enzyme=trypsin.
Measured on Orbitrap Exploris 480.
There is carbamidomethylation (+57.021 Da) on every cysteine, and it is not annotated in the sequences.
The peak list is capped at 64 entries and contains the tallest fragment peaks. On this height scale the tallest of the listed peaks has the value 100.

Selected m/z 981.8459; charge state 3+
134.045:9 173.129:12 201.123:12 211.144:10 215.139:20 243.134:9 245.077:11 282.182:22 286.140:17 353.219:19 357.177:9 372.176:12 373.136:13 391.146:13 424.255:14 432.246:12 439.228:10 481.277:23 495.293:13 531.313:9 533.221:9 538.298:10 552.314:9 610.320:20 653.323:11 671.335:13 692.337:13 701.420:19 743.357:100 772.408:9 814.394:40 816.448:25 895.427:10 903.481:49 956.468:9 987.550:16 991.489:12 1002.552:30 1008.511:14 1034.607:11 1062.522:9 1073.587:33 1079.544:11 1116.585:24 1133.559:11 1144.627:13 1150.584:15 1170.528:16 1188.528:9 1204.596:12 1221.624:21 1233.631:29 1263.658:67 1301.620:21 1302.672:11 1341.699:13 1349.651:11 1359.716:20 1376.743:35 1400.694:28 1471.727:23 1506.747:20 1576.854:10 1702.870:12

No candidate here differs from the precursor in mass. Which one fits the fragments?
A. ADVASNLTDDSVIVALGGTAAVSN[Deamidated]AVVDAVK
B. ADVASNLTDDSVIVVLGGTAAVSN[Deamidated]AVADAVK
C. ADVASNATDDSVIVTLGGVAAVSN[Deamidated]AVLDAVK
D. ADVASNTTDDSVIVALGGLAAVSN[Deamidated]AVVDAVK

Choice A (ADVASNLTDDSVIVALGGTAAVSN[Deamidated]AVVDAVK). Compare the matched b and y ions: 16 for A, 9 for B, 3 for C and 10 for D.

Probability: 99%
Matched peaks: 432.25 is y4 | 531.31 is y5 | 701.42 is y7 | 816.45 is y8 | 903.48 is y9 | 1002.55 is y10 | 1073.59 is y11 | 1144.63 is y12 | 1359.72 is y15 | 286.14 is b3 | 357.18 is b4 | 671.34 is b7 | 1188.53 is b12 | 1301.62 is b13 | 1400.69 is b14 | 1471.73 is b15 | 1341.70 is y15-H2O | 653.32 is b7-H2O | 1170.53 is b12-H2O